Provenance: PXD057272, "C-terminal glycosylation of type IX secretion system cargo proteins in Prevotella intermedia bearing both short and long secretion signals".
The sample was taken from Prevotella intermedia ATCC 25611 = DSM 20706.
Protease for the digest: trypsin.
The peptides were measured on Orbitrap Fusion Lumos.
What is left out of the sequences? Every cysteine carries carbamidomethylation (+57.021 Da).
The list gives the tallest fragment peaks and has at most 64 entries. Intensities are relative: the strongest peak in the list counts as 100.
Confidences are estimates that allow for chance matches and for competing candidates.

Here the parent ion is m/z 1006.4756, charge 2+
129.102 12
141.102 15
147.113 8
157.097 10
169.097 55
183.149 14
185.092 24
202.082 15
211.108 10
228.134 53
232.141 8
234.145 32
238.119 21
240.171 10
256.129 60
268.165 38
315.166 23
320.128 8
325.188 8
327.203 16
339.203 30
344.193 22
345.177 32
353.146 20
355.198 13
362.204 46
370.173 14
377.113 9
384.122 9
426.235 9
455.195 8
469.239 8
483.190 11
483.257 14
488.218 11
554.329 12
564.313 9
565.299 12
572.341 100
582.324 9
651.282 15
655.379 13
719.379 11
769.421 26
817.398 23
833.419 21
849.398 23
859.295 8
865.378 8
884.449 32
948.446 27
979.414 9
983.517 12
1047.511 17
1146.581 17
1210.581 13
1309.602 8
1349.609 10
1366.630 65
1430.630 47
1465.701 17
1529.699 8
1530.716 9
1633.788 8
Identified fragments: 147.11 = y1 +K; 234.15 = y2 +S; 362.20 = y3 +Q; 572.34 = y5 +PI; 719.38 = y6 +M(ox); 833.42 = y7 +N; 948.45 = y8 +D; 1047.51 = y9 +V; 1210.58 = y10 +Y; 1430.63 = y12 +GM(diox); 1529.70 = y13 +V; 849.40 = y15++ +PA; 228.13 = b2 +IN; 315.17 = b3 +S; 483.26 = b5 +PA; 582.32 = b6 +V; 129.10 = y1-H2O; 344.19 = y3-H2O; 345.18 = y3-NH3; 554.33 = y5-H2O; 655.38 = y6-CH4SO; 769.42 = y7-CH4SO; 884.45 = y8-CH4SO; 983.52 = y9-CH4SO; 1146.58 = y10-CH4SO; 1309.60 = y11-CH4SO; 1366.63 = y12-CH4SO; 1465.70 = y13-CH4SO; 1633.79 = y15-CH4SO; 817.40 = y15-CH4SO++; 211.11 = b2-NH3; 564.31 = b6-H2O; 565.30 = b6-NH3; 141.10 = internal-PA-CO; 157.10 = internal-VG; 169.10 = internal-PA; 185.09 = internal-SP; 202.08 = internal-NS; 238.12 = internal-SPA-H2O; 256.13 = internal-SPA; 268.17 = internal-PAV; 320.13 = internal-VGM(diox); 325.19 = internal-PAVG; 339.20 = internal-PIQ; 355.20 = internal-SPAV; 370.17 = internal-NSPA; 377.11 = internal-DNM(ox); 384.12 = internal-GM(diox)Y; 426.24 = internal-PIQS; 483.19 = internal-VGM(diox)Y; 488.22 = internal-PAVGM(diox); 651.28 = internal-PAVGM(diox)Y
Putative peptide: INSPAVGM(diox)YVDNM(ox)PIQSK
Assignment confidence: 0.90
Backbone bonds with an ion: 13 of 17
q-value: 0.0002
Precursor neutral mass: 2010.937 Da